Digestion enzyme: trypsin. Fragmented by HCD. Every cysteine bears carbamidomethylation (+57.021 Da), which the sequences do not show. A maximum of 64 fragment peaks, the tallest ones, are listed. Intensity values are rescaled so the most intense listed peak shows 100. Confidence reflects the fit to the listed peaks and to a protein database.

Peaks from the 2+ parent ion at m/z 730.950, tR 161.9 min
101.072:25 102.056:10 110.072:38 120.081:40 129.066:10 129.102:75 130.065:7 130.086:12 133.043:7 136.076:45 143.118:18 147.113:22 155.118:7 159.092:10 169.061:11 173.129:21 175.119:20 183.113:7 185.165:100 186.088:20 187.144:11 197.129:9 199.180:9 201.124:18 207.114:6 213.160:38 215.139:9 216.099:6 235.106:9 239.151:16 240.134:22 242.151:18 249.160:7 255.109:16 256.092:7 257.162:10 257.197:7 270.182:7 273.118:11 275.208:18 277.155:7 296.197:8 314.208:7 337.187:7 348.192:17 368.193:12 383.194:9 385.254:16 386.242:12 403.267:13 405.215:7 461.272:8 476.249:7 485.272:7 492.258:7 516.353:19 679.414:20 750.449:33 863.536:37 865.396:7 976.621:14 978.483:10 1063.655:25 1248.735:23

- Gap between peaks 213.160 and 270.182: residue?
  The gap is 57.022, which matches glycine (G), residue mass 57.021.

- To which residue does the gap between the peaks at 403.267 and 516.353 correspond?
  Here the gap is 113.086, a match for leucine or isoleucine (L/I) with its residue mass of 113.084.

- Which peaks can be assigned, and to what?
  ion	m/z
y1 +K	147.113
y2 +K	275.208
y3 +Q	403.267
y4 +L	516.353
y5 +Y	679.414
y6 +A	750.449
y7 +I	863.536
y8 +I	976.621
y9 +S	1063.655
y11 +GQ	1248.735
b2 +LV	213.160
b3 +G	270.182
b5 +QS	485.272
y1-18	129.102
y1-17	130.086
y2-18	257.197
y3-18	385.254
y3-17	386.242
a2	185.165
SI-28 internal	173.129
SI-18 internal	183.113
GQ internal	186.088
SI internal	201.124
QS internal	216.099
LQ internal	242.151
YL-28 internal	249.160
GQS-18 internal	255.109
QK internal	257.162
GQS internal	273.118
YL internal	277.155
SII-18 internal	296.197
SII internal	314.208
IAY internal	348.192
YLQ internal	405.215
AYLQ internal	476.249
Imm-Q	101.072
Imm-Y	136.076

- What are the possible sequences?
  LVGQSIIAYLQKK, 0.90